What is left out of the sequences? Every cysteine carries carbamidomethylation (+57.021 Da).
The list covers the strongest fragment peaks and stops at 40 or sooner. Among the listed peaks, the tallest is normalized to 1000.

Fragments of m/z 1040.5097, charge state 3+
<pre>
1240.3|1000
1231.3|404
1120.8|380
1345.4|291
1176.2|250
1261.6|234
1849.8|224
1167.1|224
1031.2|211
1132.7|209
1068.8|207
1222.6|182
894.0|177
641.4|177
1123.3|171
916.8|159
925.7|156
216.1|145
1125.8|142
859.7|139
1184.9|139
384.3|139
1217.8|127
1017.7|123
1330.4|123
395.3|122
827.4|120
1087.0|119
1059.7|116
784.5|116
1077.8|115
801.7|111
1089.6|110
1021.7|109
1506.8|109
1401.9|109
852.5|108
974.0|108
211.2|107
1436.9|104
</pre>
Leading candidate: SQSVVEPGTLKHEEQNENENTQPLLALD
Reliability: 90%
Formula: C131H211N37O51
Monoisotopic mass: 3118.5055 Da
Explained intensity: 50%
Bond coverage: 8 of 27
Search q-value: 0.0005
Protein: Clavesin-1 (CLVS1, A0A6J0V711)
Location: 305-332
Species: Pogona vitticeps
Stretches of unproven order: S1-Q2, S3-E19, A26-D28
Assigned peaks:
<pre>
1240.3|1000 [b22 2+]
1231.3|404 [b22-H2O 2+]
1120.8|380 [?]
1345.4|291 [b24 2+]
1176.2|250 [b21 2+]
1261.6|234 [?]
1849.8|224 [?]
1167.1|224 [b21-H2O 2+]
1031.2|211 [?]
1132.7|209 [?]
1068.8|207 [b19 2+]
1222.6|182 [?]
894.0|177 [?]
641.4|177 [y6]
1123.3|171 [?]
916.8|159 [?]
925.7|156 [?]
216.1|145 [b2]
1125.8|142 [b20 2+]
859.7|139 [b23 3+]
1184.9|139 [?]
384.3|139 [b4-H2O]
1217.8|127 [?]
1017.7|123 [?]
1330.4|123 [?]
395.3|122 [?]
827.4|120 [b22 3+]
1087.0|119 [?]
1059.7|116 [b19-H2O 2+]
784.5|116 [b8 or b21 3+]
1077.8|115 [?]
801.7|111 [?]
1089.6|110 [?]
1021.7|109 [?]
1506.8|109 [?]
1401.9|109 [b25 2+]
852.5|108 [y8-H2O]
974.0|108 [?]
211.2|107 [?]
1436.9|104 [?]
</pre>

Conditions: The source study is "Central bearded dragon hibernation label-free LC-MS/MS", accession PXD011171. Sampled organism(s): Pogona vitticeps. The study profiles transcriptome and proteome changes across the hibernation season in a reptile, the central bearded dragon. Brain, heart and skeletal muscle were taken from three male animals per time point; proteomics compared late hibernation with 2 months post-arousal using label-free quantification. The protein sample was treated with trypsin for digestion. Tandem mass spectra were obtained on Orbitrap Fusion Lumos. The fragment scans are low resolution (about ±0.5 m/z).